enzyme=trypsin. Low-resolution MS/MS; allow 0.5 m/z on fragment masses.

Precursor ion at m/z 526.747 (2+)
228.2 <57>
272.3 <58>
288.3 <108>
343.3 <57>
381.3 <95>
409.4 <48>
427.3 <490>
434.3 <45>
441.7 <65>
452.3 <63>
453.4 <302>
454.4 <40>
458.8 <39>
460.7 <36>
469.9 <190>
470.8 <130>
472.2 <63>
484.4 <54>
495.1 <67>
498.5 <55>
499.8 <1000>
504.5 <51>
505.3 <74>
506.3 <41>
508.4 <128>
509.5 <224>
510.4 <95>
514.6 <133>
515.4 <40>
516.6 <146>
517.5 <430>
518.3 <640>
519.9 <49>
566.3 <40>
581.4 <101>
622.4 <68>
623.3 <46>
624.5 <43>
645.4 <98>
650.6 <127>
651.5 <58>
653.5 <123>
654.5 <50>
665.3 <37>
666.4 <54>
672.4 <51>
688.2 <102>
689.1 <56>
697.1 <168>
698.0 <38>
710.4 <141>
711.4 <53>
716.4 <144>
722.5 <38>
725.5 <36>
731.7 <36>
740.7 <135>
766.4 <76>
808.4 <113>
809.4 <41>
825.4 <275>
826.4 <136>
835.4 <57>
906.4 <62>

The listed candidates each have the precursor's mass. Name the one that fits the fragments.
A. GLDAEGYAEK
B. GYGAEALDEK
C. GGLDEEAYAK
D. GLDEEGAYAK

Candidate C. The b and y ions that match come to 4 for A, 4 for B, 13 for C and 8 for D.

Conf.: 0.99
Marked peaks:
517.5	precursor-H2O++
825.4	y7
469.9	y8++
710.4	y6
826.4	y7 isotope
808.4	y7-NH3
581.4	y5
381.3	y3
452.3	y4
472.2	b5
906.4	b9
835.4	b8
228.2	b3
343.3	b4
711.4	y6 isotope
672.4	b7
434.3	y4-H2O
809.4	y7-NH3 isotope